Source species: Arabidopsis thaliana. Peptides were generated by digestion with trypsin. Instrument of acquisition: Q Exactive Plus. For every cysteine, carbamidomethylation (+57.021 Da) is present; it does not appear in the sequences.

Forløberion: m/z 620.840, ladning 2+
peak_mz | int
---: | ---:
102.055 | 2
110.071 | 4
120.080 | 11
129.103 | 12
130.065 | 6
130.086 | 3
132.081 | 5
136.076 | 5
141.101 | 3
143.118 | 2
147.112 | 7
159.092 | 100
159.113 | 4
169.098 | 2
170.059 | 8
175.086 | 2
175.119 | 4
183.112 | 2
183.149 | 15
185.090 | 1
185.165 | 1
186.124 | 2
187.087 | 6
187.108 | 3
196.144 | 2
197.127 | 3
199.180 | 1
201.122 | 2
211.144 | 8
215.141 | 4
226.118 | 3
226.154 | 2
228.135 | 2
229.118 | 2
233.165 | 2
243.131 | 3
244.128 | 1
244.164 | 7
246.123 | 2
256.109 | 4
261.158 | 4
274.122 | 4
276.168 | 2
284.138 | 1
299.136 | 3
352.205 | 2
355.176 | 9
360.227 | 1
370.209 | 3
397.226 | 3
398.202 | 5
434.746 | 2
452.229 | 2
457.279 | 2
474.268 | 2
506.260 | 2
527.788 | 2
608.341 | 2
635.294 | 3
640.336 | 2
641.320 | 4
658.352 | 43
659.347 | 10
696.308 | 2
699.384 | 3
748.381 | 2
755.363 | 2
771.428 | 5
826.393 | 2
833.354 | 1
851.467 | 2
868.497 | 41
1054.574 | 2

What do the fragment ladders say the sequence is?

The precursor's neutral mass is 1239.665 Da, given m/z 620.840 and charge 2+.

y-ion series, C-terminus onward, starting at 19.018 (water plus a proton):
y1 147.112: +128.094 = K
y2 261.158: +114.046 = N
y3 360.227: +99.069 = V
y4 474.268: +114.041 = N
y6 658.352: +184.084 = a mass that would fit P + S
y7 771.428: +113.076 = L/I
y8 868.497: +97.069 = P
y9 1054.574: +186.077 = W
Delta mass, final y ion to intact peptide (MH+): 186.10 = a mass that would fit W, or S + V

Reading, N- to C-terminus: (186.10 Da)WPL(184.084 Da)NVNK (unresolved stretches are given as masses). Read L as L or I.

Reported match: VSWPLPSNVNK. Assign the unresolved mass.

Gap 186.10 -> VS (186.100)
Gap 184.084 -> PS (184.085)
The peptide's calculated mass is 1239.661 Da.

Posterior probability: 99%
Fragment matches: 129.103 is y1-18 | 130.086 is y1-17 | 147.112 is y1 | 159.092 is imm. W | 159.113 is a2 | 169.098 is b2-18 | 183.149 is internal PL-28 | 185.090 is internal PS | 187.108 is b2 | 211.144 is internal PL | 244.128 is y2-17 | 261.158 is y2 | 284.138 is internal WP | 299.136 is internal PSN | 355.176 is b3-18 | 360.227 is y3 | 397.226 is internal WPL | 398.202 is internal PSNV | 434.746 is y8^2 | 452.229 is b4-18 | 474.268 is y4 | 527.788 is y9^2 | 608.341 is internal PLPSNV | 640.336 is y6-18 | 641.320 is y6-17 | 658.352 is y6 | 771.428 is y7 | 851.467 is y8-17 | 868.497 is y8 | 1054.574 is y9